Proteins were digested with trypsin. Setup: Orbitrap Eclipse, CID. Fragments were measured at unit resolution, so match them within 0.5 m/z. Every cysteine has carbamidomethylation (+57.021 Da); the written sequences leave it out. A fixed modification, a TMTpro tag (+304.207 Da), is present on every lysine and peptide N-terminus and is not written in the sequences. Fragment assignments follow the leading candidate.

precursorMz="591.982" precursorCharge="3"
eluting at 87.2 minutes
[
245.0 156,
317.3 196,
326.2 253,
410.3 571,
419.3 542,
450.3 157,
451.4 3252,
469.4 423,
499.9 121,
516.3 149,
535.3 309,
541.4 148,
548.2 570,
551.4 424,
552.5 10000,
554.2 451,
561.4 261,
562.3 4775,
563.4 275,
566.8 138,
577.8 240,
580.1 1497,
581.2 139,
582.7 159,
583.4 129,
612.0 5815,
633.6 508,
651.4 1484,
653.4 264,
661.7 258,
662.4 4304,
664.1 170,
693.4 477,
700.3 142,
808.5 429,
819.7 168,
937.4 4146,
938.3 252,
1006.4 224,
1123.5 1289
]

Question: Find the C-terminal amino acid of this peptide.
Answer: K, that is, lysine.

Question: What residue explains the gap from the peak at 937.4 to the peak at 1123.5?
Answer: The spacing of 186.1 matches tryptophan (W), whose residue mass is 186.1.

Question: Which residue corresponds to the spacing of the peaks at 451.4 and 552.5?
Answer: That is a gap of 101.1, so it matches threonine (T) (residue mass 101.0).

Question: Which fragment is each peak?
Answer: 451.4 (y1 +K), 552.5 (y2 +T), 651.4 (y3 +V), 326.2 (y3²⁺), 419.3 (y4²⁺ +W), 693.4 (b3 +CDI), 808.5 (b4 +D), 937.4 (b5 +E), 469.4 (b5²⁺), 1123.5 (b6 +W), 612.0 (b7²⁺ +V), 662.4 (b8²⁺ +T), 410.3 (y4-H2O²⁺), 653.4 (b8-H2O²⁺), 562.3 (b6²⁺ or b2-H2O), 938.3 (b5 isotope)

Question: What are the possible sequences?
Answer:
1. CDIDEWVTK - 0.99

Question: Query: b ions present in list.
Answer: b3, b4, b5, b6, b7 and b8.